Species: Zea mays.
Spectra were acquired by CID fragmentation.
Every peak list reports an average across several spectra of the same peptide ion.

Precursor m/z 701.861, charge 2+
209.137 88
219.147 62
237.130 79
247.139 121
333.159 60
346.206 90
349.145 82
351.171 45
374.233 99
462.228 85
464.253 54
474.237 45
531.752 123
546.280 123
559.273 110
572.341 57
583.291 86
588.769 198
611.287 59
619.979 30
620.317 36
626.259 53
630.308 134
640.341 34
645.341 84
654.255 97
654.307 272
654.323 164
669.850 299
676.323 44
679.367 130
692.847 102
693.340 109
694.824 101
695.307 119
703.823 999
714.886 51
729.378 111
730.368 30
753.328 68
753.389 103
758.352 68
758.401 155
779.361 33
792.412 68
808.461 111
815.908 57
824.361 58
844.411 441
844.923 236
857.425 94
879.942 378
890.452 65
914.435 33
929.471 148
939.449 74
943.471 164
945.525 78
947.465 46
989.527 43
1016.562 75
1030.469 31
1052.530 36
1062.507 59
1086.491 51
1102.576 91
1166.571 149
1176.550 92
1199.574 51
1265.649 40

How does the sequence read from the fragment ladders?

Charge 2+ and m/z 701.861 put the neutral mass of the precursor at 1401.707 Da.

y fragments, read from the C-terminus, starting with one water and one proton (19.018):
y 374.233: +355.215 = an unassigned stretch
y 546.280: +172.047 = possibly D + G (order not shown)
y 645.341: +99.061 = V
y 792.412: +147.071 = F
y 939.449: +147.037 = M(+15.99)
y 1052.530: +113.081 = L/I
y 1166.571: +114.041 = N
y 1265.649: +99.078 = V
MH+ minus the last y ion: 137.07 = H

Reading the b ions from the N-terminus, with a proton (1.007) as the start:
b2 237.130: +236.123 = possibly H + V (order not shown)
b3 351.171: +114.041 = N
b4 464.253: +113.082 = L/I
b5 611.287: +147.034 = M(+15.99)
b6 758.352: +147.065 = F
b7 857.425: +99.073 = V
b8 914.435: +57.010 = G
b10 1086.491: +172.056 = possibly D + G (order not shown)
b11 1199.574: +113.083 = L/I
Last b ion to MH+ minus water: 185.13 = possibly G + K (order not shown)

Joining the ladders at b 914.435 and y 374.233: 115.05 = D
Joining the ladders at b 1086.491 and y 374.233: 57.00 = G

Combined: HVNLM[+15.9949]FVGDGL(185.13 Da). These steps give only the mass of each gap. Mass does not tell L from I, so L stands for either.

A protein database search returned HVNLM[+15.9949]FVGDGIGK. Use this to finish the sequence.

Gap 185.13 -> GK (185.116)
Calculated mass 1401.707 Da; observed 1401.707 Da.

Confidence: 0.99
Matched peaks: a2 = 209.137 | b2 = 237.130 | b3-H2O = 333.159 | b3 = 351.171 | y4 = 374.233 | b4 = 464.253 | internal VNLM[+15.9949] = 474.237 | y6 = 546.280 | a5 = 583.291 | b5 = 611.287 | y7 = 645.341 | p-CH4SO²⁺ = 669.850 | p-H2O²⁺ = 692.847 | p-NH3²⁺ = 693.340 | a6 = 730.368 | b6 = 758.352 | y8 = 792.412 | b7 = 857.425 | b8 = 914.435 | y9 = 939.449 | y10 = 1052.530 | b10 = 1086.491 | y11-CH4SO = 1102.576 | y11 = 1166.571 | b11 = 1199.574 | y12 = 1265.649